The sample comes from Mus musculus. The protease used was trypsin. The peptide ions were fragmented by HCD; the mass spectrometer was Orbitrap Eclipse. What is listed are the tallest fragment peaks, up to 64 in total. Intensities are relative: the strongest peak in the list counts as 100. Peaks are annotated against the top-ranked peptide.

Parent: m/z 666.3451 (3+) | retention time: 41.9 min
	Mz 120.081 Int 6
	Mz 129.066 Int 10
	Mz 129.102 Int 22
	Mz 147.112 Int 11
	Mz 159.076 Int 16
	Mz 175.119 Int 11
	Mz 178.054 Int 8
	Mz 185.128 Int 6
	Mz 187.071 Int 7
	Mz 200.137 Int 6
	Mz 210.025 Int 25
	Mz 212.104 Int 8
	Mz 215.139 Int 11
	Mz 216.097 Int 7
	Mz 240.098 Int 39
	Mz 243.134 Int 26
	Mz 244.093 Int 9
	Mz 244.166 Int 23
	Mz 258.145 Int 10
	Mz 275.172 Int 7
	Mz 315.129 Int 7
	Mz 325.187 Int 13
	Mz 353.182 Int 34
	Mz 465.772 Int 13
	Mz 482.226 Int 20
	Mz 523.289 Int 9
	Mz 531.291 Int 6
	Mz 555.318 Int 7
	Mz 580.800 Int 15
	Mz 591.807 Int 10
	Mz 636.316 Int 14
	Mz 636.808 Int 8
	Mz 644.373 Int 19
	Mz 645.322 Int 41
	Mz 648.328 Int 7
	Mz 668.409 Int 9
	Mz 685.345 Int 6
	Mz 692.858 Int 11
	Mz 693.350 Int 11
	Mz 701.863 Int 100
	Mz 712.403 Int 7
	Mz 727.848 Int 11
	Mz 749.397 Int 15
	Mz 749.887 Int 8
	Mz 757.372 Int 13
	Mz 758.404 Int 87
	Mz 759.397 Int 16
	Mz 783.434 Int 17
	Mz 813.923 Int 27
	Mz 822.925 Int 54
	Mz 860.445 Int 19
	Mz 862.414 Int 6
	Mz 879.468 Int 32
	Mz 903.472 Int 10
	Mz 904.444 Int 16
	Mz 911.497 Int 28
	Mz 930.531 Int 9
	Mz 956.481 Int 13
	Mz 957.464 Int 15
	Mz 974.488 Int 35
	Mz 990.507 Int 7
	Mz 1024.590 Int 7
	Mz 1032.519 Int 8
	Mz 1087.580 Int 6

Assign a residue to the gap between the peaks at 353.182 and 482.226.
Gap 129.044: glutamate (E), residue mass 129.043.

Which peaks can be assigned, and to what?
| m/z | ion |
|---|---|
| 147.112 | y1 +K |
| 275.172 | y2 +Q |
| 930.531 | y7 |
| 465.772 | y7(2+) |
| 523.289 | y8(2+) +D |
| 580.800 | y9(2+) +D |
| 645.322 | y10(2+) +E |
| 701.863 | y11(2+) +L |
| 758.404 | y12(2+) +L |
| 822.925 | y13(2+) +E |
| 879.468 | y14(2+) +L |
| 240.098 | b2 +(pyro)-QQ |
| 353.182 | b3 +L |
| 482.226 | b4 +E |
| 129.102 | y1-H2O |
| 258.145 | y2-NH3 |
| 636.316 | y10-H2O(2+) |
| 636.808 | y10-NH3(2+) |
| 692.858 | y11-H2O(2+) |
| 693.350 | y11-NH3(2+) |
| 749.397 | y12-H2O(2+) |
| 749.887 | y12-NH3(2+) |
| 813.923 | y13-H2O(2+) |
| 212.104 | a2 |
| 325.187 | a3 |
| 215.139 | internal LE-CO |
| 243.134 | internal LE |

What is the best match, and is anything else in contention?
(pyro)-QQLELLEDDKRELEQK
Estimated confidence: firm

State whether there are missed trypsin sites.
2, after K10 and R11.

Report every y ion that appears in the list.
y1, y2, y7, y8, y9, y10, y11, y12, y13 and y14.